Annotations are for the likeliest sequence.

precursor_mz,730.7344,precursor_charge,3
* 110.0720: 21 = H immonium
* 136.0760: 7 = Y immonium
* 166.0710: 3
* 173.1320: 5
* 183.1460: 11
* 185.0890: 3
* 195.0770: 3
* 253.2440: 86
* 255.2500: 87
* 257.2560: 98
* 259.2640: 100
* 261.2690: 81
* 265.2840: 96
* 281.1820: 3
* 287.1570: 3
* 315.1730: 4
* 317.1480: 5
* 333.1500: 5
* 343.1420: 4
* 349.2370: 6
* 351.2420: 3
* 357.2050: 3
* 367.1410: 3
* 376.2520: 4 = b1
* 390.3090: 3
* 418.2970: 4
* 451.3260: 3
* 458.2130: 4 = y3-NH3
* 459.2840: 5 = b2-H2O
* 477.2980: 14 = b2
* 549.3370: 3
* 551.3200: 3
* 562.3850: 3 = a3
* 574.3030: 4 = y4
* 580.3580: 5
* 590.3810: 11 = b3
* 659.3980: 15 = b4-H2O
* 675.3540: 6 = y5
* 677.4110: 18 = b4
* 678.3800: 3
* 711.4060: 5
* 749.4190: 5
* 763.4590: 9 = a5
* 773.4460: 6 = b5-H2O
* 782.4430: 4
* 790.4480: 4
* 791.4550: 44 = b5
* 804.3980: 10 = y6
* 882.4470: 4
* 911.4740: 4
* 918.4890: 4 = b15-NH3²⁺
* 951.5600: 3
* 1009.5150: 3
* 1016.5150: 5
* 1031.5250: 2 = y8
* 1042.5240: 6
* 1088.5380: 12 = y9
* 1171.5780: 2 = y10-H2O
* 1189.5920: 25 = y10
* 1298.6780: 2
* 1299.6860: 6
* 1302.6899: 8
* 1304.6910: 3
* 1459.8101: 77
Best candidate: (tmtpro)-ATISNPITGNLETVHYR
ID confidence: 0.99
Could also be: none
Mods: a TMTpro tag on the N-terminus
Molecular formula: C90[13C]7H157N25[15N]2O30
Theoretical neutral mass: 2189.1765 Da
Error: +2.2 ppm
Explained intensity: 23%
Residues whose order the peaks leave open: P6-I7, N10-L11, V14-R17
Likely also present: (tmtpro)-IMEAMEK(tmtpro) (2+, m/z 730.41): b2 549.3370, y2 580.3580, b3 678.3800, b4 749.4190, y4 782.4430, y5 911.4740, y6 1042.5240

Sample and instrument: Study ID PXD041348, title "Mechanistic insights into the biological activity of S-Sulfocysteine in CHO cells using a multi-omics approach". The material is from Cricetulus griseus. The proteins underwent trypsin digestion. Source instrument: timsTOF Pro.